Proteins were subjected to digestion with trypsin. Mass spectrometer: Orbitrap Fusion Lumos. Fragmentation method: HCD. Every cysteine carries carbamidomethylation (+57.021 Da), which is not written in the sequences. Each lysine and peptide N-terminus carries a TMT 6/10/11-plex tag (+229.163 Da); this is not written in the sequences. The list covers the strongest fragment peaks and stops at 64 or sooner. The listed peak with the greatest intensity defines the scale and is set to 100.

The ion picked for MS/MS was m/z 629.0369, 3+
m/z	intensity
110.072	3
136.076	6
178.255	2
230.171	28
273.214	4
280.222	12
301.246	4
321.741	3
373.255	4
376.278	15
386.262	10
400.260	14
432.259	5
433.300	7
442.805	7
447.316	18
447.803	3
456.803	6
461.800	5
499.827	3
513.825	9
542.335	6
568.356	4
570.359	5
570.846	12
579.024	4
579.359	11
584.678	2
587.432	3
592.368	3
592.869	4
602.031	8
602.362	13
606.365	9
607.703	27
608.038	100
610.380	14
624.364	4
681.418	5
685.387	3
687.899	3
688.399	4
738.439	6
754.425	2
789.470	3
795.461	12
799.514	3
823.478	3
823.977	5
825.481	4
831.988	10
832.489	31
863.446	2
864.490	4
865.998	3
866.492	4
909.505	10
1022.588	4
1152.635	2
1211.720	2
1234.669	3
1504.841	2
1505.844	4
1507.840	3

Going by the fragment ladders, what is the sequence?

The precursor appears at m/z 629.0369 with charge 3+; its neutral mass is 1884.089 Da.

With water plus a proton (19.018) as the starting point, the y ladder from the C-terminus reads:
y1 376.278: +357.260 = K(+229.16)
y2 447.316: +71.038 = A
y3 610.380: +163.064 = Y
y4 681.418: +71.038 = A
y5 738.439: +57.021 = G
y6 795.461: +57.022 = G
y7 909.505: +114.044 = N
y8 1022.588: +113.083 = L/I
Delta (MH+ - last y): 862.51 = a gap, not read here

Together the steps give {862.51}LNGGAYAK, with each open stretch written as its mass. Leu and Ile weigh the same, so both are written L.

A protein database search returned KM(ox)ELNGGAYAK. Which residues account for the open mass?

Gap 862.51 -> (tmt)-K(tmt)M(ox)E (862.499)
Calculated mass 1884.075 Da; observed 1884.089 Da.

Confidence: 99%
Labelled peaks: imm. Y 136.076; cleaved tag 230.171; y(1) 376.278; b(3)++ 432.259; y(2) 447.316; b(1) 587.432; y(3)-H2O 592.368; precursor-CH4SO+++ 607.703; y(3) 610.380; y(4) 681.418; y(5) 738.439; y(6) 795.461; b(3)-CH4SO 799.514; y(7) 909.505; y(8) 1022.588; b(8)-CH4SO 1211.720; y(10)-CH4SO 1234.669